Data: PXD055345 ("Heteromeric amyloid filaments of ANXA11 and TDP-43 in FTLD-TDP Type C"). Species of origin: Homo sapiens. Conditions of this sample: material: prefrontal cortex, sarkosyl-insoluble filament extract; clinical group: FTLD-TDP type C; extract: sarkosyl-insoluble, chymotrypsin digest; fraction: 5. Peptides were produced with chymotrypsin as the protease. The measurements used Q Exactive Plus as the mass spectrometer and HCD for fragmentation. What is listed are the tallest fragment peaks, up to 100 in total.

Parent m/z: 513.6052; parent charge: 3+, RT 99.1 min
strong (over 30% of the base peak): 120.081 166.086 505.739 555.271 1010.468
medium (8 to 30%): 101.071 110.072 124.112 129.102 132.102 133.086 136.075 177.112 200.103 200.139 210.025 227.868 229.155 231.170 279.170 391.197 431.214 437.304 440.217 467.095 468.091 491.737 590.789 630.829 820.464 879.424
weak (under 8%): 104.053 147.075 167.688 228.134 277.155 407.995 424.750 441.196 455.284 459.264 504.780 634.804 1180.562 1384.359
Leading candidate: EHRLIDDMVAQVL
How sure: 99%
Modifications: none
Share of listed intensity explained: 37%
Source protein: Isocitrate dehydrogenase [NADP], mitochondrial (IDH2, P48735)
Residues: 286-298
Species: Homo sapiens
Precursor neutral mass: 1537.794 Da
Residues the ladder does not order: E1-D7
Assignments: [(101.071, "Imm-Q"), (104.053, "Imm-M"), (110.072, "Imm-H"), (132.102, "y1"), (231.170, "y2"), (431.214, "b7-H2O++"), (440.217, "b7++"), (505.739, "b8++"), (555.271, "b9++"), (590.789, "b10++"), (879.424, "b7"), (1010.468, "b8"), (1180.562, "b10")]